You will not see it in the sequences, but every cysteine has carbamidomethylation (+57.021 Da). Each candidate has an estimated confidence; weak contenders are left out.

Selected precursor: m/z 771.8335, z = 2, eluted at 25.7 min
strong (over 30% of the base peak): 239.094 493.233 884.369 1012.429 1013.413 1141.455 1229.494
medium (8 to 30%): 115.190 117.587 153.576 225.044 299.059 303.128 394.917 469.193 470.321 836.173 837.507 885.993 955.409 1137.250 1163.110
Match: VTNSEGAEFDSSSGR
Certainty: high, 90%
Not ruled out: none close
Modifications: none
Backbone bonds with an ion: 5 of 14
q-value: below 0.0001
Neutral mass: 1541.652 Da
Residues whose order the peaks leave open: V1-S4, E8-D10, S11-R15
Fragment ions: int TNS (303.13); y5 (493.23); y8 (884.37); y9 (955.41); y10 (1012.43); y11 (1141.46)

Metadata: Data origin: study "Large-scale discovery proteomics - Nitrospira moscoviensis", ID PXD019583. The sample is from Nitrospira moscoviensis. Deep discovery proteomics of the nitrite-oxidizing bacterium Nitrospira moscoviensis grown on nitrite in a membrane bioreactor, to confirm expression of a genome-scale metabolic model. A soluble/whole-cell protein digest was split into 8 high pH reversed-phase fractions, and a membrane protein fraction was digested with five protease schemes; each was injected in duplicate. The sample: run type: fraction series; strain: M-1; genome: NZ_CP011801.1; material: cells; medium: NOB mineral salts medium with nitrite; setting: membrane bioreactor, steady state; extract: soluble protein fraction, high pH reversed-phase fractionated; fraction: high pH fraction 8. Enzyme: trypsin. The experiment used Q Exactive as its mass spectrometer.